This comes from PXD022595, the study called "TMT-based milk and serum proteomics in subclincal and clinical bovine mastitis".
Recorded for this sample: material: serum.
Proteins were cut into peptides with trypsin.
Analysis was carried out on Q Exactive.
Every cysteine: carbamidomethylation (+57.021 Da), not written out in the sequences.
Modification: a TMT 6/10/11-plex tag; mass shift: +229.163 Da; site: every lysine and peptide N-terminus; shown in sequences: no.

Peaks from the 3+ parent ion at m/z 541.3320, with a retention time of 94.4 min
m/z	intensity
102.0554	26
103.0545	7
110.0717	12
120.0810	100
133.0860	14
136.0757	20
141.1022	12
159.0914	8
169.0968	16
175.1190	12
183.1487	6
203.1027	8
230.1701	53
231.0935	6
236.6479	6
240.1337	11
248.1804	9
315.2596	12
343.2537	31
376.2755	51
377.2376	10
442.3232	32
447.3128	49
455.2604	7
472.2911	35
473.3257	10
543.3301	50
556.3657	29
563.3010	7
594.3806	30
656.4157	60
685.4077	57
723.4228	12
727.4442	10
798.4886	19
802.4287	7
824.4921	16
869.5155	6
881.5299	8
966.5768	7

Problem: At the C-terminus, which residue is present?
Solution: R (arginine).

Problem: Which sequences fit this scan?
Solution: LEALPAAALAPLSR (prob. 98%)

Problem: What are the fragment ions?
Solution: 102.0554 (immonium E); 175.1190 (y1); 230.1701 (intact tag); 236.6479 (y4(2+)); 240.1337 (PAA internal); 315.2596 (a1); 343.2537 (b1); 455.2604 (y4-17); 472.2911 (b2); 543.3301 (b3); 656.4157 (b4); 727.4442 (y7); 798.4886 (y8); 824.4921 (b6); 869.5155 (y9); 966.5768 (b8)

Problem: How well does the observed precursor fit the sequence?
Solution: From the calculated m/z, 541.3328, an error of -1.5 ppm follows.

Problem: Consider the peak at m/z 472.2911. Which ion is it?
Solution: The peak at m/z 472.2911 is the ion b2, which here means the first 2 residues (LE), charge 1+.